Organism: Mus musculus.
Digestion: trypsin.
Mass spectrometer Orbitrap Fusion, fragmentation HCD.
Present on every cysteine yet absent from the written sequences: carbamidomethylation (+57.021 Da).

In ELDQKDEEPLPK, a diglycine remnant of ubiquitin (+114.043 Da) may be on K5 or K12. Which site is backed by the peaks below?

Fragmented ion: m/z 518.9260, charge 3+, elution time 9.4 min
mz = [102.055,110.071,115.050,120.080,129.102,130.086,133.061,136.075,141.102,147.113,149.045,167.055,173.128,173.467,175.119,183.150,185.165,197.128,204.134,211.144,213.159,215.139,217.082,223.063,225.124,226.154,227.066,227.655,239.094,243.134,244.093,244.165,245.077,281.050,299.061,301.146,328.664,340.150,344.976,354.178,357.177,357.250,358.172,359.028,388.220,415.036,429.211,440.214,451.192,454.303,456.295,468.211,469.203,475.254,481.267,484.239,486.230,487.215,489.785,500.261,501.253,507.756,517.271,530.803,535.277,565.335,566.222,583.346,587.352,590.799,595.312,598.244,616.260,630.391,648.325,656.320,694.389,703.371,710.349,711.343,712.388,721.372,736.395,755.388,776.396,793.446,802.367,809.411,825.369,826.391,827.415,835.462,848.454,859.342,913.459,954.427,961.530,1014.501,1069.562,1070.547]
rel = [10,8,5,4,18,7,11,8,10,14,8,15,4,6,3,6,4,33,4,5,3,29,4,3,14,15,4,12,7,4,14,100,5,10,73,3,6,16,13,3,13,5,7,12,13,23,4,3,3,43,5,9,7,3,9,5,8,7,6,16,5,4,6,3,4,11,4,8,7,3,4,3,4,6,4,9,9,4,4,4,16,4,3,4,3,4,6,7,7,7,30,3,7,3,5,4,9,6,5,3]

The site that agrees with y2+ at 244.165, y4+ at 454.303 and y7+ at 827.415 is K5 and not K12. Assigned site K5: ELDQK[+114.0429]DEEPLPK.

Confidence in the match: 99%
Labelled peaks:
a1+	102.055
y1-H2O+	129.102
y1-NH3+	130.086
y1+	147.113
a2+	215.139
b2-H2O+	225.124
y2-H2O+	226.154
y4++	227.655
b2+	243.134
y2+	244.165
b3-H2O+	340.150
internal LDQ	357.177
y3+	357.250
y4+	454.303
b4-H2O+	468.211
internal K[+114.0429]DE-H2O	469.203
internal DQK[+114.0429]	486.230
internal K[+114.0429]DE	487.215
y8++	535.277
y5-H2O+	565.335
y5+	583.346
y9-NH3++	590.799
internal K[+114.0429]DEE	616.260
b5-H2O+	710.349
y6+	712.388
y7-H2O+	809.411
b6-H2O+	825.369
y7+	827.415
y8+	1069.562